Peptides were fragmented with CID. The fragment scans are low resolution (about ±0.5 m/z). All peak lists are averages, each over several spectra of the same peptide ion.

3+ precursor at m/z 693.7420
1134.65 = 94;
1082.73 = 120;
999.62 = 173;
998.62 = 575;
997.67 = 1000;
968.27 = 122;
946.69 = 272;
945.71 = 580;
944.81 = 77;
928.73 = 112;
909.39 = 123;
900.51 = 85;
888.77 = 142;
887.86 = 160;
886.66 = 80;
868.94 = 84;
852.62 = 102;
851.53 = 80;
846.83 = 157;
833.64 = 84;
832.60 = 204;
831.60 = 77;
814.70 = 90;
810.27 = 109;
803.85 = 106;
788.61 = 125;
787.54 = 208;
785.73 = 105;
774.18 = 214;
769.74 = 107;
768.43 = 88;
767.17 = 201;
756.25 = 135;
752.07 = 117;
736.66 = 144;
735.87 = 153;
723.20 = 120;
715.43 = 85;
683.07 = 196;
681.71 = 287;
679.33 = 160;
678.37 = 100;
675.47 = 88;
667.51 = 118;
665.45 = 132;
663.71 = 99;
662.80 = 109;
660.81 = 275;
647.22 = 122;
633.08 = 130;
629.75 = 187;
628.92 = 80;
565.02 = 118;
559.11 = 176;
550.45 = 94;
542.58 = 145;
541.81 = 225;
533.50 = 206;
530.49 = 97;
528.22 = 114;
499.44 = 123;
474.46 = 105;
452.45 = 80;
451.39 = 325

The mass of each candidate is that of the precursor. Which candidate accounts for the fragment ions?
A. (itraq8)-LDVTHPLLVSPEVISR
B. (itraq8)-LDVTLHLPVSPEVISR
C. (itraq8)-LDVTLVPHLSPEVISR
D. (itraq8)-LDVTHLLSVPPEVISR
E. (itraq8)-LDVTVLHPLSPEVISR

Answer: E, (itraq8)-LDVTVLHPLSPEVISR. b and y ions matched: 11 for A, 11 for B, 13 for C, 7 for D and 17 for E.

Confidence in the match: confident
Explained peaks:
474.46: y4
787.54: y7
900.51: y8
997.67: y9
499.44: y9++
1134.65: y10
774.18: y14++
831.60: y15++
533.50: b2
832.60: b5
945.71: b6
1082.73: b7
647.22: b9++
788.61: y7 M+1
833.64: b5 M+1
946.69: b6 M+1
998.62: y9 M+1